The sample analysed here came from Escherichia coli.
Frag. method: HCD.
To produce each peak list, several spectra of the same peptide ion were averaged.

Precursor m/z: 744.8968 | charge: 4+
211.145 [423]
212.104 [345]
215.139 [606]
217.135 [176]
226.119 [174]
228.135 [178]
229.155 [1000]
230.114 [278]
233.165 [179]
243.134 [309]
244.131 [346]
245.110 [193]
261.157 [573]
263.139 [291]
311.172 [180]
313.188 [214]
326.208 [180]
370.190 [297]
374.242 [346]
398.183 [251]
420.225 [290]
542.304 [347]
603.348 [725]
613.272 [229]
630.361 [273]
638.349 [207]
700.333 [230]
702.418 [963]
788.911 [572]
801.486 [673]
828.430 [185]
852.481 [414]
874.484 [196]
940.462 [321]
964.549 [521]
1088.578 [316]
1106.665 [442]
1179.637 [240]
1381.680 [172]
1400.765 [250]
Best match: LFKPGMTVVDLGAAPGGWSQYVVTQIGGK [highly likely]
PTMs: none; Calculated monoisotopic mass: 2975.5579 Da; Share of listed intensity explained: 56%; Taxon: Escherichia coli; Order not shown by the fragments: L1-F2, K3-V8, V9-D10, L11-A14, P15-W18, S19-Q20, T24-Q25, I26-K29
Matched peaks:
  702.418 y_7
  603.348 y_6
  801.486 y_8
  261.157 b_2
  788.911 y_15^2
  964.549 y_9
  244.131 y_3-NH3
  374.242 y_4
  212.104 int(PGG)
  1088.578 b_10
  263.139 int(YV)
  230.114 int(TQ)
  398.183 int(PGGW)
  1400.765 b_14
  1179.637 y_11
  613.272 int(PGGWSQ)
  313.188 int(LGAA)
  874.484 b_8
  233.165 a_2
  228.135 int(IGG)
  226.119 int(APG)